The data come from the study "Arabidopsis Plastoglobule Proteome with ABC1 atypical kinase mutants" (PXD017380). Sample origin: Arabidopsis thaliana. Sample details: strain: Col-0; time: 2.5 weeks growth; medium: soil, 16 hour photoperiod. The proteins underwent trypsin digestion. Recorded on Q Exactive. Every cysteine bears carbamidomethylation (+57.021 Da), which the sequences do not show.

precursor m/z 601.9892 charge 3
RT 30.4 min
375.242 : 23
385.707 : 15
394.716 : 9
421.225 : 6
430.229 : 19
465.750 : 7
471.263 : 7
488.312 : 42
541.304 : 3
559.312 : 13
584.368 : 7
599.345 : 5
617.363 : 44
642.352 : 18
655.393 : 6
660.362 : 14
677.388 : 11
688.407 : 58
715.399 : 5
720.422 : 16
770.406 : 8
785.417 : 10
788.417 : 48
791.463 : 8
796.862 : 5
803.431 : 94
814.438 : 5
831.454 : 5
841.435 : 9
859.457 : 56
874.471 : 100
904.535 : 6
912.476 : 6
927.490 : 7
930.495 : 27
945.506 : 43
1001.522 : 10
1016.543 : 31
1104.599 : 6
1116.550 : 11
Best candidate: KLTSETQAAADAELISR
How sure: 0.99
PTMs: none
Molecular formula: C75H130N22O29
Calculated monoisotopic mass: 1802.9374 Da
Mass error: +4.6 ppm
Share of listed intensity explained: 90%
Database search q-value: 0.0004
Precursor neutral mass: 1802.946 Da
Ion assignments:
874.47 → y8
803.43 → y7
688.41 → y6
859.46 → b8
788.42 → b7
617.36 → y5
945.51 → y9
488.31 → y4
1016.54 → y10
930.50 → b9
375.24 → y3
430.23 → b8²⁺
642.35 → b6-H2O
385.71 → b7-H2O²⁺
660.36 → b6
559.31 → b5
1116.55 → b11
785.42 → y7-H2O
1001.52 → b10
841.44 → b8-H2O
394.72 → b7²⁺
770.41 → b7-H2O
465.75 → b9²⁺
927.49 → y9-H2O
912.48 → b9-H2O
421.23 → b8-H2O²⁺
599.35 → y5-H2O
541.30 → b5-H2O